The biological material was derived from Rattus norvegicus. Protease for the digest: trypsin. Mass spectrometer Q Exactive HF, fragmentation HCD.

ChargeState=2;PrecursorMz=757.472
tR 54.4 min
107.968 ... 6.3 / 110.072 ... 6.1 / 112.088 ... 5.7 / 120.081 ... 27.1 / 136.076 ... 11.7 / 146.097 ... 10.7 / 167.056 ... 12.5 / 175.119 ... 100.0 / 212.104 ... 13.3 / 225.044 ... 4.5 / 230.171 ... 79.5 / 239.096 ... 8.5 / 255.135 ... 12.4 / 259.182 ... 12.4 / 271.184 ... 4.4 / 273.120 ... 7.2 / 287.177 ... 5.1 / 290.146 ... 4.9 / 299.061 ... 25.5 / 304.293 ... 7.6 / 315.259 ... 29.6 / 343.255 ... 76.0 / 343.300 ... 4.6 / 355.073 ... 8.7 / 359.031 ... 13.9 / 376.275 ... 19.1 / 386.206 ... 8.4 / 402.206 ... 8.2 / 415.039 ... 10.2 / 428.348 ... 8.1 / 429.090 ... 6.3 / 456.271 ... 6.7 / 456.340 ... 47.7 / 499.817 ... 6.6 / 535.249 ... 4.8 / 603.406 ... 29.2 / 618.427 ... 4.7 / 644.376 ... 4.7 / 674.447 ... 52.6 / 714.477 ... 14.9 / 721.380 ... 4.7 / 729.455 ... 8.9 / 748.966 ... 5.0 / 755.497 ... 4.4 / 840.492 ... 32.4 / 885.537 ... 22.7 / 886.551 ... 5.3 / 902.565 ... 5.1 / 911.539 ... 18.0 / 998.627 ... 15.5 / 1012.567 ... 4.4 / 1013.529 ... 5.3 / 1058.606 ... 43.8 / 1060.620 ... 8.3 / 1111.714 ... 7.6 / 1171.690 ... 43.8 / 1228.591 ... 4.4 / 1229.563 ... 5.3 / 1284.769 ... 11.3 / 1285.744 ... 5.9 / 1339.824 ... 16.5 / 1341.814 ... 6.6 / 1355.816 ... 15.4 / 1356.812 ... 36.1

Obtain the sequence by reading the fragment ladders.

The precursor has m/z 757.472 and charge 2+, which gives a neutral mass of 1512.929 Da.

The y-ion series, read from the C-terminus, with a start of 19.018 (water plus a proton):
y1 175.119: +156.101 = R
y2 290.146: +115.027 = D
y(n) 840.492: +550.346 = unidentified residues
y(n) 911.539: +71.047 = A
y(n) 1058.606: +147.067 = F
y(n) 1171.690: +113.084 = L/I
From the final y ion to the whole peptide (MH+): 342.25 = L/I with the terminal +229.16

Starting from a proton (1.007), the b series reads from the N-terminus:
b1 343.255: +342.248 = L/I with the terminal +229.16
b2 456.340: +113.085 = L/I
b3 603.406: +147.066 = F
b4 674.447: +71.041 = A
b6 885.537: +211.090 = a gap (could be N + P, in either order)
b7 998.627: +113.090 = L/I
b8 1111.714: +113.087 = L/I
b10 1339.824: +228.110 = a gap (could be D + L/I, or E + V, or M + P, in either order)
MH+ - H2O - last b ion: 156.10 = R

Given the precursor mass, the b ion at 1111.714 and the y ion at 290.146 break bonds that are 113.08 apart: L/I

From these steps alone: [+229.1629]-LLFA[211.090 Da]LLLDR. L is written for L/I.

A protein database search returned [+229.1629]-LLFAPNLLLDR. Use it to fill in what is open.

211.090: PN, 211.096 by calculation
Calculated mass 1512.923 Da; observed 1512.929 Da.

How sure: 99%
Interpreted peaks: 112.088 is imm. R-NH3 | 120.081 is imm. F | 175.119 is y1 | 212.104 is int. PN | 230.171 is tag ion | 273.120 is y2-NH3 | 290.146 is y2 | 315.259 is a1 | 343.255 is b1 | 386.206 is y3-NH3 | 428.348 is a2 | 456.271 is y8²⁺ | 456.340 is b2 | 603.406 is b3 | 674.447 is b4 | 748.966 is precursor-NH3²⁺ | 840.492 is y7 | 885.537 is b6 | 911.539 is y8 | 998.627 is b7 | 1058.606 is y9 | 1111.714 is b8 | 1171.690 is y10 | 1339.824 is b10